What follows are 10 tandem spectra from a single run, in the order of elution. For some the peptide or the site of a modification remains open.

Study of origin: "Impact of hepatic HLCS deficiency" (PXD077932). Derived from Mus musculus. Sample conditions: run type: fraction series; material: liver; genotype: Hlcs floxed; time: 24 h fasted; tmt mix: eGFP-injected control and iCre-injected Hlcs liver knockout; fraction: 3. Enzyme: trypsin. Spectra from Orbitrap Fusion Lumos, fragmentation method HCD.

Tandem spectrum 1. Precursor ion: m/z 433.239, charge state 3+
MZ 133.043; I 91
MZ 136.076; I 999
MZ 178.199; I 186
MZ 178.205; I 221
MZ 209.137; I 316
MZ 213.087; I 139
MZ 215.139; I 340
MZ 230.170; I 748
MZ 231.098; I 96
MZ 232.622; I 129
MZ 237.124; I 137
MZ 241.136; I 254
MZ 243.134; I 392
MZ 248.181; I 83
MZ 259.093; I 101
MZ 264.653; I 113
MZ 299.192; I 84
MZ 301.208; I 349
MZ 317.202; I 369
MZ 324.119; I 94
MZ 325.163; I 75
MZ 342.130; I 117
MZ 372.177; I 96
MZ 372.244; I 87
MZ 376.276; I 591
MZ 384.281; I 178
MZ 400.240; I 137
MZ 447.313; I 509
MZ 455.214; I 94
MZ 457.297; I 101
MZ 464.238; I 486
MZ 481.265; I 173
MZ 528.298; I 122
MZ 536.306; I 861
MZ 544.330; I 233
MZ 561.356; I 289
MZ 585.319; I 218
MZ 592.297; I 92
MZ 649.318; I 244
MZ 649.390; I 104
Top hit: (+229.16)-SM(+15.99)QGLC(+57.02)K(+229.16)
Estimated probability: 0.99
Ion assignments:
536.306: y2
230.170: cleaved tag
376.276: y1
464.238: b2
317.202: b1
649.318: b4
585.319: b4-CH4SO
400.240: b2-CH4SO
528.298: b3-CH4SO
649.390: y3
592.297: b3
133.043: imm(C(cam))

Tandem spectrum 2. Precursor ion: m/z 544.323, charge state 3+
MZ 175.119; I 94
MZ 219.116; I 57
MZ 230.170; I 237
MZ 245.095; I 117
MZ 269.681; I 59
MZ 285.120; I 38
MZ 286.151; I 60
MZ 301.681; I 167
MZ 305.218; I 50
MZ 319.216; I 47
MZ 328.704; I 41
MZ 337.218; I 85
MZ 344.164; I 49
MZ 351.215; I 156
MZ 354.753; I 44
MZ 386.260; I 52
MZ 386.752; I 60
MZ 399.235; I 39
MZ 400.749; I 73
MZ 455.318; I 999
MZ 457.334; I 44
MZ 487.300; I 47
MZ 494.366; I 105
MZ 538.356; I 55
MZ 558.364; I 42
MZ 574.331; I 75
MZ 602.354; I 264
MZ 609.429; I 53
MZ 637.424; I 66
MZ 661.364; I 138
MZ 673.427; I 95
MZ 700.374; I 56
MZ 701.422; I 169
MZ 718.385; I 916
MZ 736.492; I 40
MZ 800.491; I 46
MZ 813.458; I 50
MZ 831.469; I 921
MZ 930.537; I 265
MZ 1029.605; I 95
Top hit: K(+229.16)PM(+15.99)VVLGSSALQR
Estimated probability: 0.95
Other candidates: (+229.16)-KPM(+15.99)VVLGSSALQR - 0.05
Ion assignments, assuming the first:
455.318: b2
831.469: y8
718.385: y7
930.537: y9
602.354: b3
230.170: cleaved tag
701.422: b4
301.681: b3^2+
351.215: b4^2+
661.364: y6
245.095: internal-PM(+15.99)
1029.605: y10
673.427: a4
175.119: y1
574.331: y5
400.749: b5^2+
637.424: b4-CH4SO
286.151: y2-NH3
700.374: y7-H2O
538.356: b3-CH4SO
813.458: y8-H2O
344.164: internal-PM(+15.99)V
487.300: y4
800.491: b5
736.492: b5-CH4SO
399.235: y3-NH3

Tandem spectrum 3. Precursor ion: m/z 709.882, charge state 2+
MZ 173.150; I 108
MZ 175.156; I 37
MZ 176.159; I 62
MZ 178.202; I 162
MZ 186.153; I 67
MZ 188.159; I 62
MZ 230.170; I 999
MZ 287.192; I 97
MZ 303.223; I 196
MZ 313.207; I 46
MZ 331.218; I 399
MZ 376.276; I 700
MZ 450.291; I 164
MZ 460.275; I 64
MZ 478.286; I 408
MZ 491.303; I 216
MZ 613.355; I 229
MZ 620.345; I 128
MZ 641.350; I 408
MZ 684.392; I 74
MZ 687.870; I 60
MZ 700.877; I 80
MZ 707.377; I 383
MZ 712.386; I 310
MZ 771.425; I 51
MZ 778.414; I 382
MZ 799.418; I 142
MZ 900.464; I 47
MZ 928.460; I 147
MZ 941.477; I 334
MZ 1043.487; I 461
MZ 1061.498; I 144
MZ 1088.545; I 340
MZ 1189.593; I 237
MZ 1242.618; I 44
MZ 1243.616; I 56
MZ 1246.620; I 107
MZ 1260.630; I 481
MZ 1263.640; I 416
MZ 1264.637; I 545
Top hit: (+229.16)-TFYASEDK(+229.16)
Estimated probability: 0.99
Ion assignments:
230.170: cleaved tag
376.276: y1
1043.487: b7
478.286: b2
641.350: b3
331.218: b1
707.377: y4
778.414: y5
1088.545: y7
941.477: y6
712.386: b4
613.355: a3
491.303: y2
303.223: a1
450.291: a2
928.460: b6
799.418: b5
620.345: y3
700.877: precursor-H2O^2+
684.392: a4
460.275: b2-H2O
771.425: a5
900.464: a6

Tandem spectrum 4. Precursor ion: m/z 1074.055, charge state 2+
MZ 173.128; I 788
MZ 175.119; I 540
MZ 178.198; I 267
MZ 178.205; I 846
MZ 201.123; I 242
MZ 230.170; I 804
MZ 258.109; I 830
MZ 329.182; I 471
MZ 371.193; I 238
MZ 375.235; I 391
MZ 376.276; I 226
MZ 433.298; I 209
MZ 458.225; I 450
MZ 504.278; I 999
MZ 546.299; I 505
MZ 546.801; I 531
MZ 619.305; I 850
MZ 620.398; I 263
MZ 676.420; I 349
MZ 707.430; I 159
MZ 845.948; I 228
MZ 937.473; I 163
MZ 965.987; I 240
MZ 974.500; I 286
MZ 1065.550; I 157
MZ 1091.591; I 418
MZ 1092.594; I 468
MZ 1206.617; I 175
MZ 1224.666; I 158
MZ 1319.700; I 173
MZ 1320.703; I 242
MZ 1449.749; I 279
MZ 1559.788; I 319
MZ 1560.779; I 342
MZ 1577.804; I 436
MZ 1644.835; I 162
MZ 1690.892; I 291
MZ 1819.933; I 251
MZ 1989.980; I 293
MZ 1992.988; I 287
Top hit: SIQEIQELDK(+229.16)DDESLR
Estimated probability: 0.99
Ion assignments:
504.278: y4
619.305: y5
230.170: cleaved tag
173.128: a2
175.119: y1
329.182: b3
1092.594: y7 M+1
458.225: b4
1091.591: y7
375.235: y3
1560.779: y11-NH3 M+1
1559.788: y11-NH3
201.123: b2
1320.703: y9 M+1
371.193: internal-IQE
1206.617: y8
1319.700: y9
1065.550: precursor-NH3^2+

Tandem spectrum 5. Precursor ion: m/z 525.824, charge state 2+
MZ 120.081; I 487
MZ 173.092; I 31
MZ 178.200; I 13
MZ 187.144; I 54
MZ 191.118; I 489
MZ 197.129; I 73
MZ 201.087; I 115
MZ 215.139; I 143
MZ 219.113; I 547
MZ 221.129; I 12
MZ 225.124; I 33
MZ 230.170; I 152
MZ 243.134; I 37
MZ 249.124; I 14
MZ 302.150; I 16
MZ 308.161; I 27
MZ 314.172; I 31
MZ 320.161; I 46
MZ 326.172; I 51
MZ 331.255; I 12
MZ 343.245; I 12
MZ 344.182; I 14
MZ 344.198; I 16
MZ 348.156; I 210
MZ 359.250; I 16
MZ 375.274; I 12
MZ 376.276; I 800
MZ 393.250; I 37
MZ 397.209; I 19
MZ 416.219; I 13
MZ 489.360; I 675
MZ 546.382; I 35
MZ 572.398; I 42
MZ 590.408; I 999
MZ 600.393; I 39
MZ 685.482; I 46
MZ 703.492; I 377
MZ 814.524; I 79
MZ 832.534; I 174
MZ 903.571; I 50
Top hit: FAELTLK(+229.16)
Estimated probability: 0.99
Ion assignments:
590.408: y3
376.276: y1
489.360: y2
219.113: b2
191.118: a2
120.081: imm(F)
703.492: y4
348.156: b3
832.534: y5
230.170: cleaved tag
215.139: internal-LT
201.087: internal-AE
814.524: y5-H2O
197.129: internal-LT-H2O
187.144: internal-LT-CO
326.172: internal-ELT-H2O
903.571: y6
685.482: y4-H2O
320.161: a3
572.398: y3-H2O
243.134: internal-EL
225.124: internal-EL-H2O
314.172: internal-AEL
173.092: internal-AE-CO
359.250: y1-NH3
344.182: internal-ELT
343.245: y4-H2O^2+

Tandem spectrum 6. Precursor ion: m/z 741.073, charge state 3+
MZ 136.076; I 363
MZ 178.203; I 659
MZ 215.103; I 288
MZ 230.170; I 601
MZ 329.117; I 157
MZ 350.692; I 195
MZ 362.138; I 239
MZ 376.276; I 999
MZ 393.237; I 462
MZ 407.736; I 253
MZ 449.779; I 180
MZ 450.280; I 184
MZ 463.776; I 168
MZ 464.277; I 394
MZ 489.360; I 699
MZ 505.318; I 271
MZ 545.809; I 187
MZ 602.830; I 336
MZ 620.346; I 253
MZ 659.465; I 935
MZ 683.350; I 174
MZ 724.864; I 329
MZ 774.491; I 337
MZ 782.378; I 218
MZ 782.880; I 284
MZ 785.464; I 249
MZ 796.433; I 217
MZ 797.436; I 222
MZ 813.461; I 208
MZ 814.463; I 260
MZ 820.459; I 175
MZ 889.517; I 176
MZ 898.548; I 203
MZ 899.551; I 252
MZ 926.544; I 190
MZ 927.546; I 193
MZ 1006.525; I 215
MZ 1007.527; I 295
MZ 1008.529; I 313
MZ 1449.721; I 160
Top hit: (+229.16)-RGPC(+57.02)IIYNEDN(+0.98)GIIK(+229.16)
Estimated probability: 0.99
Ion assignments:
376.276: y1
659.465: y4
489.360: y2
230.170: cleaved tag
136.076: imm(Y)
774.491: y5
785.464: a5
797.436: b5-NH3 M+1
796.433: b5-NH3
813.461: b5
898.548: a6
350.692: b4^2+
927.546: b6 M+1
926.544: b6
889.517: y6
683.350: b4-NH3
463.776: b6^2+

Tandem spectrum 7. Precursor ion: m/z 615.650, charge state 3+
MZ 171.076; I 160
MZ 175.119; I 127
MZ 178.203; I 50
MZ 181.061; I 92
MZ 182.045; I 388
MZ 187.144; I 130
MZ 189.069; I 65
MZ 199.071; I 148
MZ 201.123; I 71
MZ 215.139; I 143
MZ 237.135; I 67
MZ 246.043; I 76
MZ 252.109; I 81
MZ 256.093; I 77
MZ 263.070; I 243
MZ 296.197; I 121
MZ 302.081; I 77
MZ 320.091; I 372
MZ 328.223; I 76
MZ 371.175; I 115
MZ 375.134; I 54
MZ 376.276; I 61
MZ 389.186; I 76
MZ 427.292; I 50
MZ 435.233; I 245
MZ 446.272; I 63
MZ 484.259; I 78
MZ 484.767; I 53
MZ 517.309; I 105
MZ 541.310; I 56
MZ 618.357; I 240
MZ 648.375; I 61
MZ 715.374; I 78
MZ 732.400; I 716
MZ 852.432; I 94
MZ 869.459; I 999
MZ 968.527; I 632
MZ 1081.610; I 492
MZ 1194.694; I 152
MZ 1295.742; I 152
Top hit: DM(+15.99)GMVTILVHNTASALR
Estimated probability: 0.99
Ion assignments:
869.459: y8
732.400: y7
968.527: y9
1081.610: y10
320.091: b3
435.233: y8^2+
263.070: b2
618.357: y6
1194.694: y11
1295.742: y12
199.071: b2-CH4SO
215.139: internal-TI
187.144: internal-TI-CO
175.119: y1
517.309: y5
852.432: y8-NH3
252.109: internal-HN
715.374: y7-NH3
256.093: b3-CH4SO
302.081: b3-H2O
328.223: internal-TIL
389.186: internal-GMVT
201.123: internal-VT
237.135: internal-VH
189.069: internal-GM
446.272: y4
648.375: y12^2+
541.310: y10^2+
484.767: y9^2+
427.292: internal-VTIL

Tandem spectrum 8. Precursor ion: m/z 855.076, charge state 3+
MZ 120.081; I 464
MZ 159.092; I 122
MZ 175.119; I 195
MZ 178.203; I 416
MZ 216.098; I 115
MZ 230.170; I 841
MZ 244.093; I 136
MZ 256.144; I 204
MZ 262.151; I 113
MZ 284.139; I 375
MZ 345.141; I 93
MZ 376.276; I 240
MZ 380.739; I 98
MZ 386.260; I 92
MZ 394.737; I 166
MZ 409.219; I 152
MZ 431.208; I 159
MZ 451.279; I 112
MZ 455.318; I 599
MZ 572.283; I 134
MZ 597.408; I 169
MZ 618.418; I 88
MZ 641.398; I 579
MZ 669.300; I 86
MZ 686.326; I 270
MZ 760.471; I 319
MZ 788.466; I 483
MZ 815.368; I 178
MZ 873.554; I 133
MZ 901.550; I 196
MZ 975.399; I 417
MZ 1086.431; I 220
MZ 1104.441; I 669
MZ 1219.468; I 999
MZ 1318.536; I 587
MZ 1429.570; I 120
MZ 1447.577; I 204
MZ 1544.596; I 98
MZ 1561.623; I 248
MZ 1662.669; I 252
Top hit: K(+229.16)PWFLTNEVDEC(+57.02)ENYFSR
Estimated probability: 0.90
Other candidates: (+229.16)-KPWFLTNEVDEC(+57.02)ENYFSR - 0.05
Ion assignments, assuming the first:
1219.468: y9
230.170: cleaved tag
1104.441: y8
455.318: b2
1318.536: y10
641.398: b3
788.466: b4
120.081: imm(F)
975.399: y7
284.139: internal-PW
760.471: a4
686.326: y5
1662.669: y13
1561.623: y12
1086.431: y8-H2O
256.144: internal-PW-CO
1447.577: y11
901.550: b5
175.119: y1
815.368: y6
394.737: b4^2+
431.208: internal-PWF
409.219: y3
244.093: internal-NE
572.283: y4
873.554: a5
159.092: imm(W)
1429.570: y11-H2O
216.098: internal-TN
262.151: y2
451.279: b5^2+
1544.596: y12-NH3
345.141: internal-TNE
669.300: y5-NH3

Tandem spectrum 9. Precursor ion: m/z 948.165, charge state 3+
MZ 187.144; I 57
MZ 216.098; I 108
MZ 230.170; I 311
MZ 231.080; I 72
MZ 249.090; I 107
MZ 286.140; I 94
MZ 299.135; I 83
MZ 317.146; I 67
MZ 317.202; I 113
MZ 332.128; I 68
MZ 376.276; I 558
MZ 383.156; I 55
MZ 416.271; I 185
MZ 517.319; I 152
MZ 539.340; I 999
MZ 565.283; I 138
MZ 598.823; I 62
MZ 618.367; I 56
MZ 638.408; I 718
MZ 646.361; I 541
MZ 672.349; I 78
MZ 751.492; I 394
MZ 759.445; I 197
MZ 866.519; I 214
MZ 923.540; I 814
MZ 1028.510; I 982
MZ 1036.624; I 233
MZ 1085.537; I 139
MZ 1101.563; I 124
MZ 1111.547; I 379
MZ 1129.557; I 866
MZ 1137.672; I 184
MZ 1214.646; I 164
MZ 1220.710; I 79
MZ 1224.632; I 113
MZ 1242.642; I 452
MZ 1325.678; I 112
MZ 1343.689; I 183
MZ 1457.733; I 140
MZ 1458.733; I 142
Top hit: (+229.16)-SVTELN(-17.03)GDTITNTM(+15.99)TLGDIVYK(+229.16)
Estimated probability: 0.70
Ion assignments:
539.340: y2
1028.510: b8
1129.557: b9
923.540: y6
638.408: y3
376.276: y1
646.361: b4
1242.642: b10
751.492: y4
1111.547: b9-H2O
230.170: cleaved tag
1036.624: y7
866.519: y5
759.445: b5
416.271: b2
1137.672: y8
1343.689: b11
1214.646: a10
517.319: b3
1458.733: b12 M+1
1457.733: b12
1101.563: a9
1224.632: b10-H2O
317.202: b1
1325.678: b11-H2O
216.098: internal-TN
249.090: internal-TM(+15.99)
286.140: internal-LGD
299.135: internal-TNT-H2O
1220.710: y9-CH4SO
231.080: internal-TM(+15.99)-H2O
317.146: internal-TNT
618.367: a4
383.156: internal-LN(-17.03)GD

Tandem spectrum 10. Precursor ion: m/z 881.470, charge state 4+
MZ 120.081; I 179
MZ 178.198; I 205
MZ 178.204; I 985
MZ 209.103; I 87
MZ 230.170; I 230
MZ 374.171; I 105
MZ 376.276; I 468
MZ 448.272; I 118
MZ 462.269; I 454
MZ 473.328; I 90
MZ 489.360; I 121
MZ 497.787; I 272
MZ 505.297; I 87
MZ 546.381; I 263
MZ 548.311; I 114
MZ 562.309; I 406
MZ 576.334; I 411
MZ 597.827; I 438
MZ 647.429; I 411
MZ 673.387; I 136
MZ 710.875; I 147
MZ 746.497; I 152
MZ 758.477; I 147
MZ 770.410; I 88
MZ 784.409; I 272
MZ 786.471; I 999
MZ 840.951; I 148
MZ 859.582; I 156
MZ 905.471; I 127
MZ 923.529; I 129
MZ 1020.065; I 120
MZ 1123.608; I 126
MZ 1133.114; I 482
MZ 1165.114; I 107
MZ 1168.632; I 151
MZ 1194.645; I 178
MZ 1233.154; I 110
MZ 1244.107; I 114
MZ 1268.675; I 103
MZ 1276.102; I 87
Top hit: (+229.16)-QFAPIHAEAPEFIEM(+15.99)SVEQEILVTGIK(+229.16) with a sodium ion in place of a proton (+21.982 Da) (unlocalised)
Estimated probability: 0.90
Ion assignments:
786.471: b5
1133.114: y18-CH4SO^2+
376.276: y1
462.269: b6^2+
597.827: b9^2+
576.334: b3
647.429: y4
562.309: b8^2+
497.787: b7^2+
784.409: b12^2+
546.381: y3
230.170: cleaved tag
120.081: imm(F)
1194.645: b9
859.582: y6
746.497: y5
840.951: b13^2+
758.477: a5
710.875: b11^2+
673.387: b4
923.529: b6
905.471: b14^2+
1123.608: b8
489.360: y2
1165.114: y18^2+
374.171: internal-PEF
505.297: b2
1276.102: b20^2+
209.103: internal-HA